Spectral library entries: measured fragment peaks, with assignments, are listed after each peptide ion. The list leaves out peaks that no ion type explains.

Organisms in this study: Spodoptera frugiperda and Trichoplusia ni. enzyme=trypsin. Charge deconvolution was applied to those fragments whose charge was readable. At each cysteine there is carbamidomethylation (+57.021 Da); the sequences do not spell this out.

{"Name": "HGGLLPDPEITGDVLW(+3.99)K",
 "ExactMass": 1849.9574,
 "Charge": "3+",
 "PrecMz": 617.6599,
 "masses": [110.071,129.102,130.086,143.118,147.113,171.113,185.092,195.088,199.108,213.087,215.139,227.102,228.134,252.109,272.124,304.165,319.175,337.189,340.186,365.192,373.171,478.277,549.341,664.367,690.356,721.387,822.435,916.451,935.519,1046.558,1064.571,1161.612],
 "heights": [40,23,15,36,28,12,7,20,69,27,12,97,11,15,16,13,16,41,9,58,16,100,18,8,80,34,52,39,24,8,65,11],
 "ann": ["imm H","y1-H2O","y1-NH3","int(GL-CO)","y1","int(GL)","int(PD-CO)","b2","int(PE-CO)","int(PD)","int(IT)","int(PE)","int(GGL)","b3","int(GDV)","int(LW(+3.99))","y2-H2O","y2","int(PEI)","b4","int(TGDV)","b5","y4","y5","b7","y6","y7","b9","y8","y9-H2O","y9","y10"]}
How sure: high, 90%

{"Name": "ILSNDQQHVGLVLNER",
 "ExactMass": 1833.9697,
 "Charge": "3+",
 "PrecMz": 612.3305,
 "masses": [110.072,175.119,199.181,227.175,317.108,418.207,445.169,531.290,630.359,761.396,800.463,899.531,1036.591,1164.646,1591.783,1608.807,1721.896],
 "heights": [44,42,90,22,11,12,13,21,17,14,100,44,52,11,11,35,13],
 "ann": ["imm H","y1","a2","b2","int(SND)","y3","int(SNDQ)","y4","y5","y13++","y7","y8","y9","y10","y14-NH3","y14","y15"]}
How sure: very high, 99%

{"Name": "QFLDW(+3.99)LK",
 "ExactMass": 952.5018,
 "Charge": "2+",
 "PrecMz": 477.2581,
 "masses": [120.081,129.102,130.086,147.113,201.124,229.118,242.186,248.140,258.124,260.197,304.165,306.108,371.208,372.191,419.193,433.244,450.272,486.234,547.291,565.299,660.368,676.307,678.383,825.452],
 "heights": [100,54,49,62,11,20,8,18,38,43,7,36,18,8,26,23,14,38,7,52,3,22,35,7],
 "ann": ["imm F","y1-H2O","y1-NH3","y1","int(LD-CO)","int(LD)","y2-H2O","a2","b2-H2O","y2","int(W(+3.99)L)","int(DW(+3.99))","b3-H2O","b3-NH3","int(LDW(+3.99))","y3-NH3","y3","b4-H2O","y4-H2O","y4","y5-H2O","b5-H2O","y5","y6"]}
How sure: high, 90%